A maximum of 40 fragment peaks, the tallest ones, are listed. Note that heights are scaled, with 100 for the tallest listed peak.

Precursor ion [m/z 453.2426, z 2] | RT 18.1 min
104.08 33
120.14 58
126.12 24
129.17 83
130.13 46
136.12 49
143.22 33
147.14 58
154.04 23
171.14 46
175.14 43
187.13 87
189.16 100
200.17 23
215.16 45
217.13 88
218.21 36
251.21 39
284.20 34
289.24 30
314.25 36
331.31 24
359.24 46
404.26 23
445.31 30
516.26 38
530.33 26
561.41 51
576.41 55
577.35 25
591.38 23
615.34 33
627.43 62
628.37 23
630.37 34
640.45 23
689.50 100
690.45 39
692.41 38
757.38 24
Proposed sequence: SELMNLAK 0.99
Calculated monoisotopic mass: 904.4688 Da
Precursor error: +2.0 ppm
Intensity explained: 40%
Backbone bonds with an ion: 6 of 7
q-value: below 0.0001
Protein: Thiamine biosynthesis ATP pyrophosphatase-like protein (Nmar_0048, A9A539)
Neutral mass: 904.471 Da
Fragment ions:
m/z 104.08: immonium M
m/z 129.17: y1-H2O
m/z 147.14: y1
m/z 189.16: a2
m/z 200.17: y2-H2O
m/z 217.13: b2
m/z 218.21: y2
m/z 331.31: y3
m/z 445.31: y4
m/z 576.41: y5
m/z 577.35: y5 13C
m/z 689.50: y6
m/z 690.45: y6 13C

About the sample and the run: The specimen is from Nitrosopumilus maritimus SCM1. The study asks how growth temperature and iron availability interact to shape iron requirements and iron use efficiency in the marine ammonia-oxidizing archaeon Nitrosopumilus maritimus SCM1. Cultures were grown at 23, 27 and 32 °C under low-iron (250 nM) and high-iron (1.25 µM) conditions, and whole-cell proteomes were compared. Conditions of this sample: strain: SCM1; material: whole cells; medium: trace metal clean medium with 1 mM ammonia. The digest was prepared with trypsin. Acquisition instrument: Orbitrap Fusion. Fragment masses are of low resolution, good to about 0.5 m/z.